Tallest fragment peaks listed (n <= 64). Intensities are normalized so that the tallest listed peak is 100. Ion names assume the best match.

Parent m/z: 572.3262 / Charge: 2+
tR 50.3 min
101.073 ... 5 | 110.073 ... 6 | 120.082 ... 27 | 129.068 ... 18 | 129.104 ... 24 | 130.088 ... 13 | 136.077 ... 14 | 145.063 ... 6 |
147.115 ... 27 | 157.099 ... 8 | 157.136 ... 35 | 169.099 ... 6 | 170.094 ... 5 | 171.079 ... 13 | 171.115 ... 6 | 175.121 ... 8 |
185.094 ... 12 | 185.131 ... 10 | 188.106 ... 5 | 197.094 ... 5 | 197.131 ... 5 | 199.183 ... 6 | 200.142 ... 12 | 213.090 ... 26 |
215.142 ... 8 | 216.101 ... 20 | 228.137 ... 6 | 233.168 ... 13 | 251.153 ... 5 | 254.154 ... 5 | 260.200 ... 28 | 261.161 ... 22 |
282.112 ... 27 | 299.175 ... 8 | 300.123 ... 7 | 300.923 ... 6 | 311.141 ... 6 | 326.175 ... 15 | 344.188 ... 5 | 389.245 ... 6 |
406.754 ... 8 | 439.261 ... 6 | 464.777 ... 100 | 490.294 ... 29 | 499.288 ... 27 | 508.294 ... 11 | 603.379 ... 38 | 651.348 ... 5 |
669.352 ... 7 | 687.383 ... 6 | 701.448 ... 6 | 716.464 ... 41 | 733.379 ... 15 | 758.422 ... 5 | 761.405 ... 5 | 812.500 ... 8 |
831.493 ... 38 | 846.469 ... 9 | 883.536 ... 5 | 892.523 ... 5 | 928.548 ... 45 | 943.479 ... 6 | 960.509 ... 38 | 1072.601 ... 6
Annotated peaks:
147.115  y(1)+
260.200  y(2)+
389.245  y(3)+
490.294  y(4)+
603.379  y(5)+
716.464  y(6)+
831.493  y(7)+
928.548  y(8)+
464.777  y(8)++
508.294  y(9)++
1072.601  y(10)+
129.068  b(2)+
216.101  b(3)+
129.104  y(1)-H2O+
130.088  y(1)-NH3+
499.288  y(9)-H2O++
101.073  a(2)+
188.106  a(3)+
145.063  internal GS
157.099  internal SP-CO
185.094  internal SP
197.131  internal LT-H2O
213.090  internal PD
215.142  internal LT
282.112  internal SPD-H2O
300.123  internal SPD
326.175  internal PDI
344.188  internal LTE
439.261  internal PDIL
669.352  internal PDILTE
Leading candidate: AGSPDILTELK
Estimated probability: 99%
Mods: none
Error: +17.1 ppm
Share of listed intensity explained: 64%
Bonds covered: 10 of 10
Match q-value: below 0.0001
Measured neutral mass: 1142.638 Da

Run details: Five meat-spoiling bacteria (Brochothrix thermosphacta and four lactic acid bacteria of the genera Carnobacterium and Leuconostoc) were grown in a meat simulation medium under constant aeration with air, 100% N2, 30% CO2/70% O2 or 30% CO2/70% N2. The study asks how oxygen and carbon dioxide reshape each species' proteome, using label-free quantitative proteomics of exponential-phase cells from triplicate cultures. The sample: material: bacterial cells; medium: meat simulation medium; time: exponential growth phase. Cleavage enzyme: trypsin. MS instrument: Q Exactive HF-X | fragmentation: HCD.